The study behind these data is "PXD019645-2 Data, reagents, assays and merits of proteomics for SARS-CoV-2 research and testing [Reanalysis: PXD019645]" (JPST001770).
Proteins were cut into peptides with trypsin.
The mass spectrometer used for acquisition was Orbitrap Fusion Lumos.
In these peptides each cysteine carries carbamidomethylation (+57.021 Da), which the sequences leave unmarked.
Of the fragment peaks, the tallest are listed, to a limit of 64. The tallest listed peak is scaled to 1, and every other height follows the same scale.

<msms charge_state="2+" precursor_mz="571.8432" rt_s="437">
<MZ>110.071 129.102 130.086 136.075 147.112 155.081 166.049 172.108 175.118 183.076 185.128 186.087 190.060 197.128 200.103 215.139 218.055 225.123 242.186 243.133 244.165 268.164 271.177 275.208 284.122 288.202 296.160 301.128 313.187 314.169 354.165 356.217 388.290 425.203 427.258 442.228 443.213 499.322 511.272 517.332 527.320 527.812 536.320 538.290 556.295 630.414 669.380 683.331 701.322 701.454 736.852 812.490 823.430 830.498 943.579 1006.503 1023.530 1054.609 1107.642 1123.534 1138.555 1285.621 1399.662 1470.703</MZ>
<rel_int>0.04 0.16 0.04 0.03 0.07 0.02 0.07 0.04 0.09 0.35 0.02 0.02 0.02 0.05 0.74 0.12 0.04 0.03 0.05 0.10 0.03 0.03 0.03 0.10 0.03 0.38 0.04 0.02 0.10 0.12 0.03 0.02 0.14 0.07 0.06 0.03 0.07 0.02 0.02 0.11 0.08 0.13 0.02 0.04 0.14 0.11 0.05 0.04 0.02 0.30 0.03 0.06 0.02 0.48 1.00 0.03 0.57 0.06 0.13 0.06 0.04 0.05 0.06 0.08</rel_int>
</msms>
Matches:
1. AQLEALELKK (firm, 99%)
Modifications: none | Chemical formula: C51H91N13O16 | Backbone bonds with an ion: 9 of 9 | Order taken from the database: none
Explained peaks: 129.102 [y_1-H2O]; 130.086 [y_1-NH3]; 147.112 [y_1]; 172.108 [a_2]; 183.076 [b_2-NH3]; 185.128 [int(AL)]; 200.103 [b_2]; 215.139 [int(LE-CO)]; 225.123 [int(LE-H2O)]; 242.186 [int(LK)]; 243.133 [int(LE)]; 275.208 [y_2]; 296.160 [b_3-NH3]; 313.187 [b_3]; 314.169 [int(LEA)]; 356.217 [int(LEL)]; 388.290 [y_3]; 425.203 [b_4-NH3]; 442.228 [b_4]; 443.213 [int(EALE)]; 499.322 [y_4-H2O]; 517.332 [y_4]; 527.320 [y_9-H2O^2]; 527.812 [y_9-NH3^2]; 536.320 [y_9^2]; 630.414 [y_5]; 701.454 [y_6]; 812.490 [y_7-H2O]; 830.498 [y_7]; 943.579 [y_8]; 1054.609 [y_9-NH3]